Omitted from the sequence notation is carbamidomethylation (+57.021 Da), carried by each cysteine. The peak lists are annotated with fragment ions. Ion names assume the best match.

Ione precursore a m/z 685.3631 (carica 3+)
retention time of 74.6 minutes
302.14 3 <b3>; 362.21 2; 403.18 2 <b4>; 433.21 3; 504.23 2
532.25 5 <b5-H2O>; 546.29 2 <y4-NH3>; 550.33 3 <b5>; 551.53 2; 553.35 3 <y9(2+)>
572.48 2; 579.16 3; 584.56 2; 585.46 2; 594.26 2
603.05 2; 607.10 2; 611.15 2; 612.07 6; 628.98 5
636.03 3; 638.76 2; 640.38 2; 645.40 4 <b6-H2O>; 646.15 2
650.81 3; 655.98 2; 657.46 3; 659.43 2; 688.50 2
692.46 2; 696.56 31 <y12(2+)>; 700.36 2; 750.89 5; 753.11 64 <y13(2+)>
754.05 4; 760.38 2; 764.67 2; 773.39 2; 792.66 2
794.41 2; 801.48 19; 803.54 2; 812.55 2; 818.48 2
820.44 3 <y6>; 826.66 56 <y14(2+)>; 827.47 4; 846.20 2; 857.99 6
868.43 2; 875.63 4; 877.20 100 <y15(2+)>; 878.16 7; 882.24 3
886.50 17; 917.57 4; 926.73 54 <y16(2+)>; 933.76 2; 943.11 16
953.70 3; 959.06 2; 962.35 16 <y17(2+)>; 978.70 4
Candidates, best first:
- MAVTFIGNS(+27.99)TAIQELFKR: 0.75
- MAVTFIGNST(+27.99)AIQELFKR: 0.10
- anything else: 0.15
Observed mass: 2053.067 Da

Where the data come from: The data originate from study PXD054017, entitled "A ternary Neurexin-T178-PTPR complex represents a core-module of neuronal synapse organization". Species listed for the study: Mus musculus and Rattus norvegicus. Conditions of this sample: material: brain membrane fraction; treatment: affinity purification with anti-GBRG2; method: Orbitrap Elite, CID top10. Proteolysis was carried out with trypsin. Fragment masses are of low resolution, good to about 0.5 m/z.